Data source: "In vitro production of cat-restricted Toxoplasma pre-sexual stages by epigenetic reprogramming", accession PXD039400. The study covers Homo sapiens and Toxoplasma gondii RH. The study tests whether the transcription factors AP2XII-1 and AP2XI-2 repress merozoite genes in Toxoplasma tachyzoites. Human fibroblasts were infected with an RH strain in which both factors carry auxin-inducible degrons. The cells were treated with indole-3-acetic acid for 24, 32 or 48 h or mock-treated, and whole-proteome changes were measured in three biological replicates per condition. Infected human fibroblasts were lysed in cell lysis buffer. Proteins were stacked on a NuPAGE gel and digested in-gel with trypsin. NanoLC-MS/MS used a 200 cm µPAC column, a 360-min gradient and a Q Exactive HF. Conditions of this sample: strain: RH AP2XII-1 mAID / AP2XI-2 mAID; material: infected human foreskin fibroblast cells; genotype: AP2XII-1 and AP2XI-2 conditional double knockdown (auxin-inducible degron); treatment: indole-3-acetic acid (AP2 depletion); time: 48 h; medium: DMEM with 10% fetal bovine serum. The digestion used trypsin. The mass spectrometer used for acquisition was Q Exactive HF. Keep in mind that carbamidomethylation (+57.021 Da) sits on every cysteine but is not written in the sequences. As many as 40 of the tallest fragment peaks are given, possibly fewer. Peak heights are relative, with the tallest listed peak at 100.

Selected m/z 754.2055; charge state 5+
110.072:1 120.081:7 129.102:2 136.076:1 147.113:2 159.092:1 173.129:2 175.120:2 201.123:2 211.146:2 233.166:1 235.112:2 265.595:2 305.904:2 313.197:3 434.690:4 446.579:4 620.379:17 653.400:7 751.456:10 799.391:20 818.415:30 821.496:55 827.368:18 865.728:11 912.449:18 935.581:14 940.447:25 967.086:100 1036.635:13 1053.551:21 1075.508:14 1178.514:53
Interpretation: VGRPPCCLLSAGDGAGEHPTQALLDLLTVVQLRPR [60%]
Measured neutral mass: 3765.991 Da
Marked peaks: 175.120 y1 | 967.086 y17++ | 313.197 b3 | 827.368 b7 | 940.447 b8 | 1053.551 b9 | 751.456 y6-NH3 | 129.102 a2 | 110.072 imm(H)